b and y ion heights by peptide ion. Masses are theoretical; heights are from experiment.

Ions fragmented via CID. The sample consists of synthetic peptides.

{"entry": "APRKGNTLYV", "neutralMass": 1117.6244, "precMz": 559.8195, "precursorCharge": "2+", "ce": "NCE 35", "masses": [169.0972,255.6610,281.1496,312.6824,325.1983,363.2063,394.2336,397.7240,419.7483,453.2932,475.7745,495.2813,501.2800,510.3147,524.3009,609.3243,624.3576,666.3457,725.4053,794.4407,838.4894,950.5418,1001.5527], "heights": [1,1,16,1,4,2,3,3,28,4,3,4,100,20,7,1,3,1,3,4,26,1,1], "assignment": ["b2","b5++","y2","b6++","b3","b7++","y3","y7++","b8++","b4","y8++","y4","b9++","b5","y9++","y5","b6","y6","b7","y7","b8","y8","b9"]}

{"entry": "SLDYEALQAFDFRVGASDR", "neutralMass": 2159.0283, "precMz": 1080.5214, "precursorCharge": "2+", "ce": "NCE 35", "masses": [316.1503,377.1779,448.2150,479.2137,505.2365,511.7543,585.2885,604.3049,608.2562,620.8071,679.2933,741.3784,760.4060,776.8970,778.8726,792.3774,828.4069,841.4183,856.9175,892.4361,907.4744,920.4360,922.9500,935.9521,980.4634,991.4731,993.4656,1022.5014,1138.5415,1169.5698,1240.6069,1253.5685,1368.6655,1481.7495,1552.7866,1556.7380,1655.8064,1712.8279,1783.8650,1844.8926,1870.8970,1959.9196,1985.9240], "heights": [1,1,2,2,4,1,3,5,4,3,5,6,4,17,1,11,3,3,1,4,44,5,100,7,8,9,6,9,6,6,4,16,1,1,4,4,3,2,3,1,1,1,32], "assignment": ["b3","y3","y4","b4","y5","y9++","y10++","y6","b5","y11++","b6","y13++","y7","y14++","b13++","b7","b14++","y15++","b15++","b16++","y8","b8","y16++","b17++","y17++","b9","b18++","y9","b10","y10","y11","b11","y12","y13","y14","b13","b14","b15","b16","y16","b17","y17","b18"]}

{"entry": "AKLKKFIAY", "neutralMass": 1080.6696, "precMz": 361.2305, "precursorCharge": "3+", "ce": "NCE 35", "masses": [157.1153,182.0812,200.1394,221.1628,253.1183,285.2103,313.2234,321.1865,366.2024,385.2340,415.2866,441.3184,441.7760,450.8051,505.8235,513.2708,569.4133,641.3657,716.4818,769.4607,829.5658,882.5447], "heights": [3,77,11,6,9,1,4,1,2,2,22,38,24,100,11,2,1,2,1,1,1,1], "assignment": ["b3++","y1","b2","b4++","y2","b5++","b3","y5++","y3","y6++","b7++","b4","y7++","b8++","y8++","y4","b5","y5","b6","y6","b7","y7"]}

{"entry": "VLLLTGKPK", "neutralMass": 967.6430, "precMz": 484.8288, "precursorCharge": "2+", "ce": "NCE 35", "masses": [147.1128,213.1598,215.1446,244.1656,322.2105,326.2438,363.2496,372.2605,378.7525,429.2820,435.2946,439.3279,530.3297,540.3755,597.3970,643.4138,725.4920,756.4978,822.5447,869.5818], "heights": [1,47,1,9,1,40,1,4,52,38,23,12,79,8,3,69,7,100,1,4], "assignment": ["y1","b2","y4++","y2","y6++","b3","b7++","y3","y7++","y4","y8++","b4","y5","b5","b6","y6","b7","y7","b8","y8"]}

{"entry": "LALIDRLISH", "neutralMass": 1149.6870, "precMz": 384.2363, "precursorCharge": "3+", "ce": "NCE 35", "masses": [156.0768,178.6001,185.1284,243.1088,298.2125,313.1927,341.7159,356.1928,370.7061,398.2580,411.2966,427.2481,454.8000,469.2769,483.7902,498.3160,519.3087,526.3235,625.3780,682.4246,740.4050,795.5087,853.4890,908.5928], "heights": [1,1,11,1,2,1,1,1,3,1,1,9,1,1,100,1,25,1,1,1,1,1,1,1], "assignment": ["y1","y3++","b2","y2","b3","y5++","b6++","y3","y6++","b7++","b4","y7++","b8++","y4","y8++","b9++","y9++","b5","y5","b6","y6","b7","y7","b8"]}

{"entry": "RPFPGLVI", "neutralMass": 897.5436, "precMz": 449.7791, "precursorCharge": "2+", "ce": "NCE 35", "masses": [132.1019,231.1703,254.1611,278.1555,334.6976,344.2544,384.2318,401.2296,401.2758,498.2823,498.3286,555.3038,645.3970,668.3879,742.4498,767.4563], "heights": [8,14,20,1,14,1,100,6,6,6,6,2,15,48,1,74], "assignment": ["y1","y2","b2","b5++","b6++","y3","b7++","b3","y4","b4","y5","b5","y6","b6","y7","b7"]}

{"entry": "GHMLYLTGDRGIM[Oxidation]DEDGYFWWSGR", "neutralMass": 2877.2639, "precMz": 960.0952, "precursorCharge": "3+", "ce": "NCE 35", "masses": [301.6414,326.1281,346.1692,358.1834,437.2180,439.2122,501.2350,505.2518,587.2593,601.2928,602.2755,657.8348,691.3311,709.2940,715.3596,731.3525,816.4073,838.3995,839.3538,853.3873,873.4287,910.9008,939.4114,945.9150,988.4557,1001.4628,1003.4285,1020.9431,1031.9392,1058.4843,1082.4631,1094.4773,1139.0051,1144.5568,1173.5112,1187.5170,1201.5782,1220.5367,1277.0789,1280.5566,1302.5538,1314.6624,1342.5990,1352.5834,1411.1285,1417.5808,1461.6978,1564.6162,1576.7246,1705.7672,1734.7217], "heights": [3,13,2,2,3,11,8,18,9,9,18,8,32,7,31,29,22,32,25,33,26,33,53,23,8,11,12,33,40,21,66,30,26,17,26,37,8,98,42,20,25,13,100,12,10,7,1,10,5,1,2], "assignment": ["b5++","b3","y5++","b6++","b8++","b4","y7++","y4","y9++","b11++","b5","b12++","y5","y11++","b6","b13++","b7","y6","y13++","b15++","b8","b16++","b17++","y15++","b9","y7","y16++","b18++","y17++","y8","y18++","b19++","y19++","b10","y9","b20++","b11","y20++","y21++","b21++","y10","b12","y22++","b23++","y23++","y11","b13","y12","b14","b15","y14"]}

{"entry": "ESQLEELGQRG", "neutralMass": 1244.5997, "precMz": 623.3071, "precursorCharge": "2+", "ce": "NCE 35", "masses": [217.0819,232.1404,330.1772,345.1405,360.1990,417.2205,451.2405,458.2245,515.2698,530.3045,585.7911,587.2672,659.3471,716.3098,788.3897,829.3938,886.4153,901.4738,1014.4738,1029.5323,1116.5643], "heights": [1,10,1,6,14,100,2,8,14,49,69,13,66,10,56,24,6,23,7,2,1], "assignment": ["b2","y2","y6++","b3","y3","y4","y8++","b4","y9++","y5","b10++","b5","y6","b6","y7","b7","b8","y8","b9","y9","y10"]}